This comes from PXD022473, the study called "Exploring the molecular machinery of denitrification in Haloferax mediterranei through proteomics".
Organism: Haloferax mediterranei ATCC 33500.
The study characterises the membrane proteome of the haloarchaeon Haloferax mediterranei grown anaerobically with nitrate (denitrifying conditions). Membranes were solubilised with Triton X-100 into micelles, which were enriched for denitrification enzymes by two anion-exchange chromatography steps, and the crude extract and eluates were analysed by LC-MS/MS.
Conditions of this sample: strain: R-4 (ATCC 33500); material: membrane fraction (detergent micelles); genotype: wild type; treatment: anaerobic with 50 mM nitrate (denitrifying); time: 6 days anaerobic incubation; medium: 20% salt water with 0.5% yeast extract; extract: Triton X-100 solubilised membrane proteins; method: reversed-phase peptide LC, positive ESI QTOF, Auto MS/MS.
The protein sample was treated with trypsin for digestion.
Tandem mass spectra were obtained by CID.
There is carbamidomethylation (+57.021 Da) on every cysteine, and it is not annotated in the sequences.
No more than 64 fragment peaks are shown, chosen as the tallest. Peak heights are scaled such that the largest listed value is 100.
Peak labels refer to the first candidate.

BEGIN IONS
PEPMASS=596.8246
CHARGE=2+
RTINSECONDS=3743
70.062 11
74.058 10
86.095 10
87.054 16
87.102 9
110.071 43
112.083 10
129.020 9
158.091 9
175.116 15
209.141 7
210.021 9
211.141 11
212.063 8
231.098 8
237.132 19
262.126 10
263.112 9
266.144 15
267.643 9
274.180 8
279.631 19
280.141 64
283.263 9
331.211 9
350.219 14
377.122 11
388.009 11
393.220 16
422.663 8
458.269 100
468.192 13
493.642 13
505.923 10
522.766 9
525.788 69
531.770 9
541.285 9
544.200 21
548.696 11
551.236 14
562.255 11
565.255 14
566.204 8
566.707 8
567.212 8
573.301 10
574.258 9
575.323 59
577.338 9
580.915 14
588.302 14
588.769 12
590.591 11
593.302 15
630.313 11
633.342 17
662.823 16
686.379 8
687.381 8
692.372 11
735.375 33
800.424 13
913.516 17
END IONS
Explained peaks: y1+ +R 175.12, y4+ +PSV 458.27, y5+ +D 573.30, y6+ +L 686.38, y7+ +N 800.42, y8+ +L 913.52, y9++ +H 525.79, b2+ +(carb)-VH 280.14, b3+ +L 393.22, b6+ +NLD 735.38, y1-NH3+ 158.09, b2-H2O+ 262.13, parent-NH3++ 588.30, immonium P 70.06, immonium L/I 86.10, immonium N 87.05, immonium H 110.07
Candidate sequences:
1. (carb)-VHLNLDPSVR - very likely, 85%
2. something else - long shot, 15%
Molecular formula: C51H85N17O16 | Calculated monoisotopic mass: 1191.6360 Da | Precursor error: -1.2 ppm | Cleavages seen: 7 of 9 | Source protein: Large ribosomal subunit protein eL21 (rpl21R, I3R877) | Residues: 40-49 | Species: Haloferax mediterranei